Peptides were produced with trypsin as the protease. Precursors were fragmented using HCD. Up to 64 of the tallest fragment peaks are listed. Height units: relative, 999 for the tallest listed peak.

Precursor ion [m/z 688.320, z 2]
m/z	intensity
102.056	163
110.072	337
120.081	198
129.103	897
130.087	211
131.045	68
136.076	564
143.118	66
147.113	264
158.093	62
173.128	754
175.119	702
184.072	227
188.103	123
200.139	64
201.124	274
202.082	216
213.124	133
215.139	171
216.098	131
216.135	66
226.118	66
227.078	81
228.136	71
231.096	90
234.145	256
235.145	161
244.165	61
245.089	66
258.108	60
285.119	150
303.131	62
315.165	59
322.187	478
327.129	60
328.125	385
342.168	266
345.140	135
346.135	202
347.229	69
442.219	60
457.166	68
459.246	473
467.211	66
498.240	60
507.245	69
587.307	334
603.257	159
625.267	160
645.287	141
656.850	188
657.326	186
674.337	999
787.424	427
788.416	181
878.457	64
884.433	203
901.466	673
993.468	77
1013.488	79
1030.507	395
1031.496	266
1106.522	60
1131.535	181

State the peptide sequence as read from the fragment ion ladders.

The 2+ precursor ion, m/z 688.320, has neutral mass 1374.625 Da.

The y series goes from the C-terminus, and its starting value is water plus a proton (19.018):
y1 175.119: +156.101 = R
y2 322.187: +147.068 = F
y3 459.246: +137.059 = H
y4 587.307: +128.061 = Q
y5 674.337: +87.030 = S
y6 787.424: +113.087 = L/I
y7 901.466: +114.042 = N
y8 1030.507: +129.041 = E
Taking the last y ion from MH+ leaves 345.13 = an open gap

b series (read from the N-terminus; start 1.007, a proton):
b1 131.045: +130.038 = S with the terminal +43.01
b2 245.089: +114.044 = N
b3 346.135: +101.046 = T

matched_peptide = [+43.0058]-SNTENLSQHFR; calculated_mass = 1374.628 Da. Caveat: nothing in these steps tells L from I.

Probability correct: 99%
Assigned peaks: 674.34 [y5]; 173.13 [int LS-CO]; 175.12 [y1]; 901.47 [y7]; 322.19 [y2]; 459.25 [y3]; 787.42 [y6]; 1030.51 [y8]; 328.13 [b3-H2O]; 110.07 [immonium H]; 587.31 [y4]; 201.12 [int LS]; 884.43 [y7-NH3]; 346.14 [b3]; 120.08 [immonium F]; 102.06 [immonium E]; 345.14 [int NTE]; 216.10 [int NT]; 188.10 [int NT-CO]; 231.10 [int TE]; 227.08 [b2-H2O]; 1013.49 [y8-NH3]; 228.14 [int NL]; 507.25 [y8-NH3++]; 131.05 [b1]; 457.17 [b4-H2O]; 245.09 [b2]; 200.14 [int NL-CO]; 158.09 [y1-NH3]; 442.22 [y3-NH3]; 327.13 [int NTE-H2O]; 315.17 [int NLS]